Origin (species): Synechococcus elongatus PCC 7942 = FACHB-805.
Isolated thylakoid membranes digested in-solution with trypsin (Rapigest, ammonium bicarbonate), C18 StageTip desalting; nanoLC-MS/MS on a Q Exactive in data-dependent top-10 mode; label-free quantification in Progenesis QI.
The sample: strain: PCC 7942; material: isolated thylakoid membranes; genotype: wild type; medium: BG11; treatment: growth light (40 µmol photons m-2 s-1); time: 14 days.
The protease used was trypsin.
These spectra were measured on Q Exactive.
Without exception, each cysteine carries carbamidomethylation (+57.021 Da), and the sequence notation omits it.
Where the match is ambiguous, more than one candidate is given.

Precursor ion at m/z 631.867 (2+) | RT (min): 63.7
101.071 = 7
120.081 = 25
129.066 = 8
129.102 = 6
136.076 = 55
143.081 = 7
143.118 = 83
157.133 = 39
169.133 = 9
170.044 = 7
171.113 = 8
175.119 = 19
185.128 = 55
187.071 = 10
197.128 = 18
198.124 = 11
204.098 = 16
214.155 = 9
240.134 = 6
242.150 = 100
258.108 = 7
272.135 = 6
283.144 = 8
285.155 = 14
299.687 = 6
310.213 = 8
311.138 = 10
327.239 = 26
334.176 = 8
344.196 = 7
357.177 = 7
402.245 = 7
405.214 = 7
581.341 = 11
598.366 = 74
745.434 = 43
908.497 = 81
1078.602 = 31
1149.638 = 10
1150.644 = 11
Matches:
1. IAGIYFPVLNR (99%)
Calculated mass: 1261.7183 Da
Share of listed intensity explained: 87%
Source protein: heme oxygenase (biliverdin-producing) (Synpcc7942_1858, Q9Z3G6)
Residues: 66-76
Order taken from the database: P7-V8, L9-N10
Ions assigned: 101.071 [internal AG-CO], 120.081 [imm F], 129.066 [internal AG], 136.076 [imm Y], 143.118 [internal GI-CO], 157.133 [a2], 169.133 [internal PV-CO], 171.113 [internal GI], 175.119 [y1], 185.128 [b2], 197.128 [internal PV], 214.155 [a3], 242.150 [b3], 272.135 [y2-NH3], 283.144 [internal YF-CO], 299.687 [y5++], 310.213 [internal PVL], 311.138 [internal YF], 334.176 [internal GIY], 344.196 [internal FPV], 402.245 [y3], 405.214 [internal AGIY], 581.341 [y5-NH3], 598.366 [y5], 745.434 [y6], 908.497 [y7], 1078.602 [y9], 1149.638 [y10], 1150.644 [y10 iso1]